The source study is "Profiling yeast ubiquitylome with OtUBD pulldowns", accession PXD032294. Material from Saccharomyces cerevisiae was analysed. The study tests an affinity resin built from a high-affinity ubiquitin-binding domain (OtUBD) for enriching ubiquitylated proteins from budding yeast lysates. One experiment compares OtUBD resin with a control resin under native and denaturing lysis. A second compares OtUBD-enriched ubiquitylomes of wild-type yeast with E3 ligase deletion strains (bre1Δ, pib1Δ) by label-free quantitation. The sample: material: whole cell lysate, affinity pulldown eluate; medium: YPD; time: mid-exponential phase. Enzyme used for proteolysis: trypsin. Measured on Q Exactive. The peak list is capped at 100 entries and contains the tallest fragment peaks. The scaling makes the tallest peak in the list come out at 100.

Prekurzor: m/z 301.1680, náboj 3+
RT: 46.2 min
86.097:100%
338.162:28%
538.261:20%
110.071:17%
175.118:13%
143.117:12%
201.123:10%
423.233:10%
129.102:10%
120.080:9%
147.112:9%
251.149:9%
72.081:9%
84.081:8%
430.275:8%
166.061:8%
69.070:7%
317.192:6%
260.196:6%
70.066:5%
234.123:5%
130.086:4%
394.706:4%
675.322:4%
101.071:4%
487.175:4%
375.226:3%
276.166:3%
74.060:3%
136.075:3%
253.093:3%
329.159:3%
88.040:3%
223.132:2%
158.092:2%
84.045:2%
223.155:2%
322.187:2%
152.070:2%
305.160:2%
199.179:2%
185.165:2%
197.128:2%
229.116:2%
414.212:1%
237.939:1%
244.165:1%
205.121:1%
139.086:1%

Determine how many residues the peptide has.
Length: 7 residues.

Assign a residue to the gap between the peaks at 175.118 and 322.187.
The gap equals 147.069 and corresponds to phenylalanine (F), which has a residue mass of 147.068.

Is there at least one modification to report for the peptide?
No, nothing to report.

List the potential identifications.
1. IIHDTFR [confident, 99%]

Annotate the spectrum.
immonium T 74.060, immonium L/I 86.097, immonium D 88.040, immonium H 110.071, immonium F 120.080, y1-NH3+ 158.092, y1+ 175.118, a2+ 199.179, IH-CO internal 223.155, IH internal 251.149, HD internal 253.093, y2-NH3+ 305.160, y2+ 322.187, y5-H2O++ 329.159, y5++ 338.162, y6++ 394.706, y3+ 423.233, y4+ 538.261, y5+ 675.322